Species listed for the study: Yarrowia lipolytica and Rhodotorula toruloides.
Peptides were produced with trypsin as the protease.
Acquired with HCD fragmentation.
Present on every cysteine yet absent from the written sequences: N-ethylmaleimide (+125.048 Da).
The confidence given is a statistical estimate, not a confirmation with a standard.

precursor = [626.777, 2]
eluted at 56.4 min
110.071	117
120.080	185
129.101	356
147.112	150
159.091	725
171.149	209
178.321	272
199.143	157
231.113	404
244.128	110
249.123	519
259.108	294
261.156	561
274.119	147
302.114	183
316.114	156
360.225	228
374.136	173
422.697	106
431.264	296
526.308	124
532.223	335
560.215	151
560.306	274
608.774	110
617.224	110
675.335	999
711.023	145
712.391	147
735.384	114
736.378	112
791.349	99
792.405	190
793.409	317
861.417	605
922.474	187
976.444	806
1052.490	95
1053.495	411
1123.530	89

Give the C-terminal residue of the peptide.
K = lysine.

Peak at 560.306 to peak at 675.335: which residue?
A gap of 115.029 fits aspartate (D), residue mass 115.027.

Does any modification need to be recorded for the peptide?
No, none.

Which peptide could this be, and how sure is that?
EFDWDEAVNK (prob. 99%)

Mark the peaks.
immonium F at 120.080 | y1-H2O+ at 129.101 | y1+ at 147.112 | immonium W at 159.091 | y2-NH3+ at 244.128 | a2+ at 249.123 | b2-H2O+ at 259.108 | y2+ at 261.156 | internal DW-CO at 274.119 | internal DW at 302.114 | internal DEA at 316.114 | y3+ at 360.225 | b3-H2O+ at 374.136 | y7-NH3++ at 422.697 | y4+ at 431.264 | b4-H2O+ at 560.215 | y5+ at 560.306 | y6+ at 675.335 | y7+ at 861.417 | y8+ at 976.444

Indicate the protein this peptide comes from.
RNA binding protein (Rt10032_c19g6257, A0A511KPE4, Rhodotorula toruloides), residues 704 to 713 (not unique: other genes encoding it, 3).

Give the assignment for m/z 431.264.
The signal at m/z 431.264 is annotated y4+: the last 4 residues (AVNK), charge 1+.

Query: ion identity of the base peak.
Ion: y6+. m/z: 675.335. Corresponds to the last 6 residues (DEAVNK), charge 1+.

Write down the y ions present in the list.
y1, y2, y3, y4, y5, y6, y7 and y8.